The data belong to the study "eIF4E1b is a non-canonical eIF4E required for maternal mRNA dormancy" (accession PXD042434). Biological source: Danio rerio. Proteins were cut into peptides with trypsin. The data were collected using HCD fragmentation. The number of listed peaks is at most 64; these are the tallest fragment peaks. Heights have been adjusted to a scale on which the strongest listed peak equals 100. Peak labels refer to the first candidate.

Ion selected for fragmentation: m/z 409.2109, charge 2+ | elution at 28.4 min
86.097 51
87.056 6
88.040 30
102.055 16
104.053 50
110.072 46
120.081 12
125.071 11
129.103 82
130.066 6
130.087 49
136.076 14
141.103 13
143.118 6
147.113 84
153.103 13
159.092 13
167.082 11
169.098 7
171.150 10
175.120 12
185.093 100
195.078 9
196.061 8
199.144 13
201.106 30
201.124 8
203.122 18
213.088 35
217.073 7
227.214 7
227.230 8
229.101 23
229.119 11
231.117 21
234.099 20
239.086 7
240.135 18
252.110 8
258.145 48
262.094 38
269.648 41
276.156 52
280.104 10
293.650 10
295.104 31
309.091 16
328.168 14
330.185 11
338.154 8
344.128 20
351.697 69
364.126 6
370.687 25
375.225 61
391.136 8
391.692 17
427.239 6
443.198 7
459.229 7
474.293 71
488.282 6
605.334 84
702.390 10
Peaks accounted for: 147.113 is y1; 276.156 is y2; 375.225 is y3; 474.293 is y4; 605.334 is y5; 702.390 is y6; 351.697 is y6++; 213.088 is b2; 344.128 is b3; 443.198 is b4; 129.103 is y1-H2O; 130.087 is y1-NH3; 258.145 is y2-H2O; 195.078 is b2-H2O; 88.040 is a1; 185.093 is a2; 171.150 is internal-VV-CO; 199.144 is internal-VV; 201.106 is internal-PM-CO; 201.124 is internal-VE-CO; 203.122 is internal-MV-CO; 229.101 is internal-PM; 229.119 is internal-VE; 231.117 is internal-MV; 328.168 is internal-PMV; 330.185 is internal-MVV; 427.239 is internal-PMVV; 459.229 is internal-MVVE; 102.055 is imm(E); 104.053 is imm(M)
Peptide call: DPMVVEK
Probability: 0.99
Modified residues: none
Intensity explained: 67%
Bond coverage: 6 of 6
From protein: Protein S100-A1 isoform X1 (s100a1, A0AC58HGB7)
Protein positions: 51-57
Order not shown by the fragments: none